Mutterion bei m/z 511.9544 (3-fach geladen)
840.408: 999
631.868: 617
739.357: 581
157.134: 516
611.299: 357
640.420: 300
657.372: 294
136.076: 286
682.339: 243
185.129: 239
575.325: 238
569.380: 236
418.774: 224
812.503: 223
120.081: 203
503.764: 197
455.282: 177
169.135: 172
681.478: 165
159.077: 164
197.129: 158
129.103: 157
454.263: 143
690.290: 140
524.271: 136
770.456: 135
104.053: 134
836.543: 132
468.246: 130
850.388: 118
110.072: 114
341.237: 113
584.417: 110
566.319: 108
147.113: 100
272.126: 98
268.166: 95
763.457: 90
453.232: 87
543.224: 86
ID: DGVLELHLPRQEK
Estimated probability: 0.99
Mods: none
Molecular formula: C67H112N20O21
Monoisotopic mass: 1532.8311 Da
Explained intensity: 23%
Bond coverage: 6 of 12
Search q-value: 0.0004
Neutral mass: 1532.841 Da
Order taken from the database: D1-V3, E5-L6, P9-E12
Matched peaks:
mz,ion
631.868,y10^2
657.372,y5
575.325,y9^2
129.103,y1-18
454.263,y7^2
770.456,y6
110.072,Imm-H
566.319,y9-18^2
147.113,y1
272.126,b3

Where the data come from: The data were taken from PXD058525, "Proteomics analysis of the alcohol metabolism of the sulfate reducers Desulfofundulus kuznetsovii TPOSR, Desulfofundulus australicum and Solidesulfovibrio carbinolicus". Mid-exponential cells pelleted, sonicated, reduced (DTT), urea-denatured, acrylamide-alkylated, protein aggregation capture on magnetic beads, on-bead trypsin digestion, C8 cleanup; label-free nLC-MS/MS on Orbitrap Exploris 480. Sample details: material: cells; genotype: wild type; treatment: electron donor: methanol; dose: 20 mM; medium: sulfate basal medium with cobalt and vitamin B12; time: mid-exponential phase. The protease used was trypsin. Instrument: Orbitrap Exploris 480, HCD.